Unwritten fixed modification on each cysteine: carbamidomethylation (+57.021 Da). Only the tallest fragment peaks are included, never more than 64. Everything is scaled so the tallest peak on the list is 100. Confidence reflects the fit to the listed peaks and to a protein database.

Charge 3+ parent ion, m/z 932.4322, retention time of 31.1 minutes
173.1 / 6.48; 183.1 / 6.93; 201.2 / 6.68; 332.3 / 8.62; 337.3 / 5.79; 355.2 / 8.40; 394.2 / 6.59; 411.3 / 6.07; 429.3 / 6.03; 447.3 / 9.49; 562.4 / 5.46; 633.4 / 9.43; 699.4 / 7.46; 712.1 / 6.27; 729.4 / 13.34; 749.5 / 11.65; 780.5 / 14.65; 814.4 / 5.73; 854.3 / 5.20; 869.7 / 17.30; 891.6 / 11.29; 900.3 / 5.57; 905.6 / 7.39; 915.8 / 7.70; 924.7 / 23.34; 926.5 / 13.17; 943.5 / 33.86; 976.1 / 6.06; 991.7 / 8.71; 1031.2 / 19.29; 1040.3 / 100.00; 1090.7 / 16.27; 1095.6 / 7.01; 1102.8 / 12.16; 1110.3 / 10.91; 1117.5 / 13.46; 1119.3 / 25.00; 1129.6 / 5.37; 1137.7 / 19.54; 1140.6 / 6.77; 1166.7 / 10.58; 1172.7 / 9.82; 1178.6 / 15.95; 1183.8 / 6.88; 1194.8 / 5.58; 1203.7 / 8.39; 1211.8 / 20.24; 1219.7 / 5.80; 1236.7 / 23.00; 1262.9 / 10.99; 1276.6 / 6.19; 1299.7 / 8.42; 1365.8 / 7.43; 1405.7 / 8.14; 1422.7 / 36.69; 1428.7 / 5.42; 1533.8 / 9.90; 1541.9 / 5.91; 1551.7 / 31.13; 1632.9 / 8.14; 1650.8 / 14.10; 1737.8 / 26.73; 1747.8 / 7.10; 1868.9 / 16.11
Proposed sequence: EAATGEGTPIMSVEGEGHVYFADDGKK 0.99
Mods: none
Chemical formula: C120H183N31O44S
Calculated monoisotopic mass: 2794.2756 Da
Mass error: -0.3 ppm
Intensity explained: 66%
Bond coverage: 20 of 26
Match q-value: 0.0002
Order not fixed by the main ion series: E1-A2, T4-G5, G17-V19, G25-K27
Explained peaks: a2 = 173.1, b2-H2O = 183.1, b2 = 201.2, y3 = 332.3, b4-H2O = 355.2, y4-H2O = 429.3, y4 = 447.3, y5 = 562.4, y6 = 633.4, b8-H2O = 699.4, y13^2+ = 712.1, y7 = 780.5, b9 = 814.4, y16^2+ = 869.7, y8 = 943.5, y18^2+ = 991.7, y19-H2O^2+ = 1031.2, y19^2+ = 1040.3, y20^2+ = 1090.7, y21-H2O^2+ = 1110.3, b22^2+ or a12 = 1117.5, y21^2+ = 1119.3, y22^2+ = 1183.8, y11-NH3 = 1219.7, y11 = 1236.7, y24^2+ = 1262.9, y12 = 1365.8, y13-NH3 = 1405.7, y13 = 1422.7, y14-H2O = 1533.8, b16-H2O = 1541.9, y14 = 1551.7, y15 = 1650.8, y16 = 1737.8, y17 = 1868.9

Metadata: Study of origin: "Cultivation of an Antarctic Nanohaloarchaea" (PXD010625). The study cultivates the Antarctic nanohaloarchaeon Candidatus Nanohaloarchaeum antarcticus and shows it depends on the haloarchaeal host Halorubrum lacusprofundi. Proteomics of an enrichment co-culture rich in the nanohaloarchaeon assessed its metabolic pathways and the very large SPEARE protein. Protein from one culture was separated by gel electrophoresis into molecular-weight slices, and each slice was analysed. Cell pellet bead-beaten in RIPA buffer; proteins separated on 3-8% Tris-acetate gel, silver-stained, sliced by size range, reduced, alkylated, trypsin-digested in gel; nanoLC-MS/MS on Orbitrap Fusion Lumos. The sample: run type: fraction series; organism: Candidatus Nanohaloarchaeum antarcticus with Halorubrum lacusprofundi (enrichment co-culture); material: cells (whole cell protein extract); extract: SDS-PAGE gel slice, in-gel trypsin digest; fraction: gel slice below 52 kDa. Digestion of the proteins employed trypsin. Data were collected on Orbitrap Fusion Lumos. Fragment tolerance: 0.5 m/z.